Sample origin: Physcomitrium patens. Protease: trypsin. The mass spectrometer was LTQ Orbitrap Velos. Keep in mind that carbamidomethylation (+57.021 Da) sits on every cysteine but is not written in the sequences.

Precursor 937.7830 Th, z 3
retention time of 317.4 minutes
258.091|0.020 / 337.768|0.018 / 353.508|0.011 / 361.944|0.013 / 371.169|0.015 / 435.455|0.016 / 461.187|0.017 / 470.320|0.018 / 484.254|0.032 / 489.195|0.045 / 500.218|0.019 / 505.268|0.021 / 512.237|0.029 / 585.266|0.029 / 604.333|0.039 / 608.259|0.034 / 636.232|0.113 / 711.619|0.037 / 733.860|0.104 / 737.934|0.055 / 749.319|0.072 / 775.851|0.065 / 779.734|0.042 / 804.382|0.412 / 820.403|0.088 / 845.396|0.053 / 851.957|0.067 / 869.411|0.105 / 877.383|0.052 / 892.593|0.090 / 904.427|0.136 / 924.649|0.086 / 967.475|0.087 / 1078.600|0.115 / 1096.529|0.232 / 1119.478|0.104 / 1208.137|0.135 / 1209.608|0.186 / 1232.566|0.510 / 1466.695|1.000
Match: (pyro)-QVDYM(ox)IQQNLIPCIEFDTVGSVSR (99%)
Modified residues: cyclisation to pyroglutamate on the N-terminus and oxidation on M5 | Chemical formula: C122H191N31O41S2 | Mass error: +0.6 ppm | Intensity explained: 63% | Backbone bonds with an ion: 13 of 23 | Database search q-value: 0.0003 | Observed mass: 2810.327 Da | Residues the ladder does not order: Q1-Y4, Q8-N9, P12-C13, D17-T18, G20-R24
Annotation: internal PC = 258.091, internal QQN = 371.169, y9++ = 484.254, b4+ = 489.195, internal PCIE = 500.218, y5+ = 505.268, y6+ = 604.333, b5+ = 636.232, y13++ = 733.860, b6+ = 749.319, y8+ = 820.403, b7+ = 877.383, y9+ = 967.475, y10+ = 1096.529, b9+ = 1119.478, y11+ = 1209.608, b10+ = 1232.566, y13+ = 1466.695